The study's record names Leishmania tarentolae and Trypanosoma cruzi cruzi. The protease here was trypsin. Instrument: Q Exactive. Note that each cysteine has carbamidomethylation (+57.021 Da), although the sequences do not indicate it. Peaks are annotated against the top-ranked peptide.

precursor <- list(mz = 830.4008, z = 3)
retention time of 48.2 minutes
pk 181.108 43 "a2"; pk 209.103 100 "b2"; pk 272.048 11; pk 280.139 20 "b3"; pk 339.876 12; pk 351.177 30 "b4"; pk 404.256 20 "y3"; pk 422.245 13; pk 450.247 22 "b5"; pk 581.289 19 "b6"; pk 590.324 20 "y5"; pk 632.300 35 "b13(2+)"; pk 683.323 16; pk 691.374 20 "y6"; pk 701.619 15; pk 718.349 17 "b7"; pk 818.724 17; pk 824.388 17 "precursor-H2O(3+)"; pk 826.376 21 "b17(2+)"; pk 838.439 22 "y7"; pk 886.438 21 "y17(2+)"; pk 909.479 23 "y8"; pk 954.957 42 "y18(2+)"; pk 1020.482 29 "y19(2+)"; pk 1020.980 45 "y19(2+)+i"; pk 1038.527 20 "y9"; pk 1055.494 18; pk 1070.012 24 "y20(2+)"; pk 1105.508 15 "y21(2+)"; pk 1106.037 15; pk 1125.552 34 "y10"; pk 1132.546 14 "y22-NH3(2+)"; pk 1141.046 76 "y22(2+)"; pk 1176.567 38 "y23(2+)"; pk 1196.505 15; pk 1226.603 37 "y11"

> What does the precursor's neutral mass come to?
Computed: 2488.181 Da. Method: (m/z − 1.00728) × 3.

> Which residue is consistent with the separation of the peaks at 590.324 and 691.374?
Gap 101.050: threonine (T), residue mass 101.048.

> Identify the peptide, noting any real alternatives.
HAAAVMHSESGGKTSEAFTGETKR
Certainty: 0.99
Also possible: -